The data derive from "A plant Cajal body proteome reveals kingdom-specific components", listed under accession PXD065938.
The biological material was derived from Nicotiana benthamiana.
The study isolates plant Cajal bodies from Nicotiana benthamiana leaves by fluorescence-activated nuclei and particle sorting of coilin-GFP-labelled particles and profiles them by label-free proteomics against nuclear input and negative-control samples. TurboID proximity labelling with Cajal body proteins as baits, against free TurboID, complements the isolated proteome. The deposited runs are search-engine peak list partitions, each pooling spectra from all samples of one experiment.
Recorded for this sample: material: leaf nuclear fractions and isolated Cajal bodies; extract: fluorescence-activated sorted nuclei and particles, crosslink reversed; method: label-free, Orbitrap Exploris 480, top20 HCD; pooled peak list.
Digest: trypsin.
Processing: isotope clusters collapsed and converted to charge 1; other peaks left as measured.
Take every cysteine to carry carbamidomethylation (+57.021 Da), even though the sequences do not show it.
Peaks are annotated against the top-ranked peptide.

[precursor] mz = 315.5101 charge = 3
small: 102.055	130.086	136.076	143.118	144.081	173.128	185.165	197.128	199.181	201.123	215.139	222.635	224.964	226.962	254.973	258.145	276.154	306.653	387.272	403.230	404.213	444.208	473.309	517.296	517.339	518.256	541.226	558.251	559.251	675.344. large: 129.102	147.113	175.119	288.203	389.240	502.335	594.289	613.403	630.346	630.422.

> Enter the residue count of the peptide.
A total of 8 residues.

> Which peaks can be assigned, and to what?
175.119 is y1, 288.203 is y2, 387.272 is y3, 444.208 is b4, 558.251 is b5, 541.226 is b5-NH3, 102.055 is immonium E

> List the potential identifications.
1. KADENVLR 99%

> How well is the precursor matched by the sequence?
Calculation gives m/z 315.5102, hence an error of -0.2 ppm.

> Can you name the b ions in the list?
b4 and b5.